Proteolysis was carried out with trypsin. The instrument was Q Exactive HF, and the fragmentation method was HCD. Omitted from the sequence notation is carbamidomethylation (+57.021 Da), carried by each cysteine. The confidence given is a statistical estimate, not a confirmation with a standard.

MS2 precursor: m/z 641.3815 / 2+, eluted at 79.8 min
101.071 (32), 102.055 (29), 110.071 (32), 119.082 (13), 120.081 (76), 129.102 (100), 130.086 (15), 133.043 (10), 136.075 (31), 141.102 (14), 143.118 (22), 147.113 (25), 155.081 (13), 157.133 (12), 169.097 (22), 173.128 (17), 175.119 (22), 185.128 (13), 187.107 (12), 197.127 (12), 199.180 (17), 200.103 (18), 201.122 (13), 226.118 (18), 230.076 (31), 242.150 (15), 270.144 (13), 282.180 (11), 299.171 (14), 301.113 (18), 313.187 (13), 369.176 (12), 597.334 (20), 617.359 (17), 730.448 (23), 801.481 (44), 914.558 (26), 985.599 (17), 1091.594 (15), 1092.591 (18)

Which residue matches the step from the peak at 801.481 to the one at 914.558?
It works out to 113.077, which fits leucine or isoleucine (L/I) (residue mass 113.084).

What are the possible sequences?
AAGPALALSLIER
Estimated confidence: 99%

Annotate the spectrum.
102.055 = imm. E | 175.119 = y1 | 200.103 = b3 | 617.359 = y5 | 730.448 = y6 | 801.481 = y7 | 914.558 = y8 | 985.599 = y9

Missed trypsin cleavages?
None.

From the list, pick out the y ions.
y1, y5, y6, y7, y8 and y9.

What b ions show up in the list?
b3.

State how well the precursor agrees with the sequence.
m/z calculated: 641.3799. Resulting error: +2.5 ppm.